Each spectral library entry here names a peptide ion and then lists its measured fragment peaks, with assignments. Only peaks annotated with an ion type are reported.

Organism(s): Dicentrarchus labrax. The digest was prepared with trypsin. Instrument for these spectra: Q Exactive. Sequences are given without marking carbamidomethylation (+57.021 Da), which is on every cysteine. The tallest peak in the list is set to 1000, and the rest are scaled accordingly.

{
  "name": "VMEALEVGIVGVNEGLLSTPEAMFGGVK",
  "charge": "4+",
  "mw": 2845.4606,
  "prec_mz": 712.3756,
  "ions": {"199.107": [113, "int TP"], "201.087": [64, "int EA"], "201.123": [190, "int LS"], "203.121": [249, "a2+"], "226.082": [67, "int NE-H2O"], "227.102": [113, "int PE"], "229.118": [57, "int EV"], "231.116": [141, "b2+"], "244.092": [206, "int NE"], "262.118": [71, "int FGG"], "298.139": [161, "int PEA"], "300.155": [81, "int EGL"], "301.114": [254, "int NEG"], "314.170": [64, "int EAL"], "332.127": [152, "int MEA"], "342.202": [47, "int LEV"], "360.158": [76, "b3+"], "360.223": [143, "y4+"], "399.223": [57, "int LEVG"], "413.238": [141, "int ALEV"], "414.197": [102, "int NEGL"], "431.195": [60, "b4+"], "468.236": [315, "y9++"], "507.292": [184, "y5+"], "544.278": [85, "b5+"], "638.333": [161, "y6+"], "673.322": [205, "b6+"], "709.370": [314, "y7+"], "772.389": [70, "b7+"], "811.399": [59, "b8-H2O+"], "829.411": [362, "b8+"], "838.411": [182, "y8+"], "935.464": [1000, "y9+"], "942.493": [115, "b9+"], "1036.513": [204, "y10+"], "1123.543": [396, "y11+"], "1236.630": [184, "y12+"], "1406.732": [75, "y14+"]}
}
ID confidence: firm

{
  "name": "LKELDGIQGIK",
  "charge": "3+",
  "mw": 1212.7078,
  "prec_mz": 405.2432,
  "ions": {"84.045": [117, "imm. E-H2O"], "84.081": [318, "imm. K-NH3"], "86.097": [1000, "imm. L/I"], "88.040": [18, "imm. D"], "101.071": [91, "imm. Q"], "102.055": [37, "imm. E"], "129.102": [397, "y1-H2O+"], "130.086": [146, "y1-NH3+"], "147.113": [308, "y1+"], "173.056": [17, "int DG"], "186.087": [41, "int QG"], "240.134": [53, "int KE-H2O"], "242.186": [56, "b2+"], "258.144": [17, "int KE"], "260.197": [57, "y2+"], "286.139": [29, "int LDG"], "299.171": [87, "int GIQ"], "317.218": [160, "y3+"], "343.234": [19, "a3+"], "353.218": [26, "b3-H2O+"], "356.192": [15, "int GIQG"], "371.229": [76, "b3+"], "399.224": [34, "int LDGI"], "415.182": [20, "int ELDG"], "427.266": [124, "y4-H2O+"], "428.249": [292, "y4-NH3+"], "440.250": [19, "b8-H2O++"], "445.277": [170, "y4+"], "484.313": [42, "b4+"], "486.256": [39, "int KELD"], "558.361": [19, "y5+"], "615.381": [69, "y6+"], "638.350": [28, "b6-H2O+"], "656.361": [81, "b6+"], "730.409": [19, "y7+"]}
}
ID confidence: firm